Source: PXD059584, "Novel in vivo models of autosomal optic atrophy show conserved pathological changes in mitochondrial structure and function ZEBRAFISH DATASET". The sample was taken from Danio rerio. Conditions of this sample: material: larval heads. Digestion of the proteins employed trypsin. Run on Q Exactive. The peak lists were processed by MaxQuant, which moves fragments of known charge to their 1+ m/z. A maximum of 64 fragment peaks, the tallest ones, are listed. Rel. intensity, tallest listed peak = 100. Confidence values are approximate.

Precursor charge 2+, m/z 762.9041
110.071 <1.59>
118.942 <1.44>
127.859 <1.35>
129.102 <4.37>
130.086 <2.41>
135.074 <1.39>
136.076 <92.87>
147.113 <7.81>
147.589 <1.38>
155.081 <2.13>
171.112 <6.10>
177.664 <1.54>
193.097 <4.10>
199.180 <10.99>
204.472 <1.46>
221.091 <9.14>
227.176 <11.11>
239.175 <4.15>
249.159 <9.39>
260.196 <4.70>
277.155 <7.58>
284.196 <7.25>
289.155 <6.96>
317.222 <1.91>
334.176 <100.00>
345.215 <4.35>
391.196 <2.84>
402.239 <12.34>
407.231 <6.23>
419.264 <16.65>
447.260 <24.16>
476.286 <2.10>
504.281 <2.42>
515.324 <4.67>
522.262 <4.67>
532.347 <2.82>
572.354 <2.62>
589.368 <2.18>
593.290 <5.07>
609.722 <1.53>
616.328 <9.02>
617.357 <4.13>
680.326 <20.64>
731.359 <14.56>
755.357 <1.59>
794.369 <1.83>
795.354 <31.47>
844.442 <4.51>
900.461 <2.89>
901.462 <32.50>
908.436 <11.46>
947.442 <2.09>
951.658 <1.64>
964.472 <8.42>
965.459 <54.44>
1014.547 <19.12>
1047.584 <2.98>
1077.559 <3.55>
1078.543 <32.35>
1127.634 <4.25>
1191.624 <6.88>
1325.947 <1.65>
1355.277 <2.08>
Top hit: IGYLLGLN(+0.98)SADM(+15.99)LK
Probability correct: 99%
Not ruled out: nothing close
Chemical formula: C68H113N15O22S
Precursor error: +2.0 ppm
Intensity explained: 86%
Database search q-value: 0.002
Measured neutral mass: 1523.794 Da
Order taken from the database: I1-G2
Fragment annotation: 129.102 (y1-H2O), 130.086 (y1-NH3), 136.076 (Imm-Y), 147.113 (y1), 171.112 (b2), 193.097 (int(GY-CO)), 199.180 (int(LL-CO)), 221.091 (int(GY)), 227.176 (int(LL)), 249.159 (int(YL-CO)), 260.196 (y2), 277.155 (int(YL)), 284.196 (int(LLG)), 334.176 (b3), 407.231 (y3), 419.264 (a4), 447.260 (b4), 522.262 (y4), 593.290 (y5), 616.328 (y6-CH4SO), 680.326 (y6), 731.359 (y7-CH4SO), 795.354 (y7), 844.442 (y8-CH4SO), 901.462 (y9-CH4SO), 908.436 (y8), 947.442 (y9-H2O), 965.459 (y9), 1014.547 (y10-CH4SO), 1078.543 (y10), 1127.634 (y11-CH4SO), 1191.624 (y11)